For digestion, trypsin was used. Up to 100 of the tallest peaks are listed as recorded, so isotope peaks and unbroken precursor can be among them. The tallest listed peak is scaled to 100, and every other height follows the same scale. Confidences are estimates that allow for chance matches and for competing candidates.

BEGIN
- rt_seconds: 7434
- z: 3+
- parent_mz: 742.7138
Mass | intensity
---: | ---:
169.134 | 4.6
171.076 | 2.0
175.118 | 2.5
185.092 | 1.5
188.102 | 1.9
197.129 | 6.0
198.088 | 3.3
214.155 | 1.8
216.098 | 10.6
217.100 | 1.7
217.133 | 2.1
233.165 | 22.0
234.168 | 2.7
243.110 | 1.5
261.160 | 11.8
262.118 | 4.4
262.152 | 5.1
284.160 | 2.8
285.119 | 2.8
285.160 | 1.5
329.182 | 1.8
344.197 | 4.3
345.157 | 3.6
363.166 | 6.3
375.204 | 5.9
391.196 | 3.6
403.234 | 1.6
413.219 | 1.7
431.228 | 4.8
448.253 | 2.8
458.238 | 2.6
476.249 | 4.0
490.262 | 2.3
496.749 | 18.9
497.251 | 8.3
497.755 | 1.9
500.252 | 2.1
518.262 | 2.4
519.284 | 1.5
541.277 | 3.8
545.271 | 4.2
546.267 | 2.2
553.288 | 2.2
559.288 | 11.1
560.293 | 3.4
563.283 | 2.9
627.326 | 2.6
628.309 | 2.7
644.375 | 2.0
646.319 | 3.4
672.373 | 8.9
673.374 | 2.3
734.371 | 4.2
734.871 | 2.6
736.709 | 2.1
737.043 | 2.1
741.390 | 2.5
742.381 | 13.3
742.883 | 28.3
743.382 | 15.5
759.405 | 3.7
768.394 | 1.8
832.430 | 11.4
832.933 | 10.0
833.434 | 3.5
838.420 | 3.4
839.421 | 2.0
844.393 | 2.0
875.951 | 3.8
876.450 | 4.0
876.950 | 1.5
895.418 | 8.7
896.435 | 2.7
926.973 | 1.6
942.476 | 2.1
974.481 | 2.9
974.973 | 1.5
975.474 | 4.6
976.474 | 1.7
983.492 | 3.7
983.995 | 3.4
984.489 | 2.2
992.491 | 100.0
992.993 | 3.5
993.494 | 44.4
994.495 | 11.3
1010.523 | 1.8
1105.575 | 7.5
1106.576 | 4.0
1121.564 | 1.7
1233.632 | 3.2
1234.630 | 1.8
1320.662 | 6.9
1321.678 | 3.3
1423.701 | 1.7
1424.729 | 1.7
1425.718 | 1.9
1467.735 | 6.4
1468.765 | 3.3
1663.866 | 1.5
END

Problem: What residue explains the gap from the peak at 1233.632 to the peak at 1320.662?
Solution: The gap is 87.030, which matches serine (S), residue mass 87.032.

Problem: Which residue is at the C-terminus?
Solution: It is arginine (R).

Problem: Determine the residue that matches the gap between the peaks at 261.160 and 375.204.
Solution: The interval measures 114.044 and matches asparagine (N), residue mass 114.043.

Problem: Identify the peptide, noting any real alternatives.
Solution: {"LFNTSPVFSQIPGPNHVESR": "99%"}

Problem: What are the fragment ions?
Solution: 169.134 (int(PV-CO)), 175.118 (y1), 185.092 (int(SP)), 188.102 (int(NT-CO)), 197.129 (int(PV)), 198.088 (int(NT-H2O)), 216.098 (int(NT)), 217.100 (int(NT) M+1), 233.165 (a2), 234.168 (a2 M+1), 261.160 (b2), 262.118 (int(FN)), 262.152 (y2), 284.160 (int(SPV)), 329.182 (int(SQI)), 344.197 (int(PVF)), 345.157 (int(FNT-H2O)), 363.166 (int(FNT)), 375.204 (b3), 391.196 (y3), 431.228 (int(SPVF)), 448.253 (a4), 458.238 (b4-H2O), 476.249 (b4), 490.262 (y4), 496.749 (y9²⁺), 497.251 (y9²⁺ M+1), 497.755 (y9²⁺ M+2), 545.271 (b5-H2O), 553.288 (y10²⁺), 559.288 (int(PVFSQ)), 560.293 (int(PVFSQ) M+1), 563.283 (b5), 627.326 (y5), 672.373 (int(PVFSQI)), 673.374 (int(PVFSQI) M+1), 734.371 (y13²⁺), 734.871 (y13²⁺ M+1), 736.709 (prec-H2O³⁺), 737.043 (prec-H2O³⁺ M+1), 759.405 (b7), 832.430 (y15²⁺), 832.933 (y15²⁺ M+1), 833.434 (y15²⁺ M+2), 838.420 (y7), 839.421 (y7 M+1), 875.951 (y16²⁺), 876.450 (y16²⁺ M+1), 876.950 (y16²⁺ M+2), 974.481 (y9-H2O), 975.474 (y9-NH3), 976.474 (y9-NH3 M+1), 983.492 (y18²⁺), 983.995 (y18²⁺ M+1), 984.489 (y18²⁺ M+2), 992.491 (y9), 993.494 (y9 M+1), 994.495 (y9 M+2), 1105.575 (y10), 1106.576 (y10 M+1), 1121.564 (b10), 1233.632 (y11), 1234.630 (y11 M+1), 1320.662 (y12), 1467.735 (y13), 1468.765 (b14-NH3), 1663.866 (y15)

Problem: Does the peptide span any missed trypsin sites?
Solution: No.